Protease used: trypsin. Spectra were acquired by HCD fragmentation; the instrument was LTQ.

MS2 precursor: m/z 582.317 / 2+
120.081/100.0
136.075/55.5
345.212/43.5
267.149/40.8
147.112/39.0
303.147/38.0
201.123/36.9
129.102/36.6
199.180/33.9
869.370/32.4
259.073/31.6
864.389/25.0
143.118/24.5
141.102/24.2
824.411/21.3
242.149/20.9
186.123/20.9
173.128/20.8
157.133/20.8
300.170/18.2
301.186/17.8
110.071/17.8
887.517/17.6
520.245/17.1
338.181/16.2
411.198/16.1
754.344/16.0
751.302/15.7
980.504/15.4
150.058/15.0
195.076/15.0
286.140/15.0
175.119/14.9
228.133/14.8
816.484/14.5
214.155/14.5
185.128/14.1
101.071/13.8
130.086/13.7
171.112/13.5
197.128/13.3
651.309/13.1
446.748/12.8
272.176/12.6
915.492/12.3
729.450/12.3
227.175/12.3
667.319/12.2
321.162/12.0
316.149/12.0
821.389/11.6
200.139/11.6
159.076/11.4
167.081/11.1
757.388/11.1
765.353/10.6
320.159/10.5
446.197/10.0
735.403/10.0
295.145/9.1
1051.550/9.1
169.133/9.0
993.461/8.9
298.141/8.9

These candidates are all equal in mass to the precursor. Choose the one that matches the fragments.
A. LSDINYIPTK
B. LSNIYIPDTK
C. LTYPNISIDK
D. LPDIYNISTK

Option A: LSDINYIPTK. Matched b and y ions: 5 for A, 2 for B, 1 for C and 1 for D.

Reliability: 99%
Identified fragments:
129.102: y1-H2O
130.086: y1-NH3
136.075: immonium Y
147.112: y1
173.128: a2
201.123: b2
298.141: b3-H2O
316.149: b3
345.212: y3
735.403: y6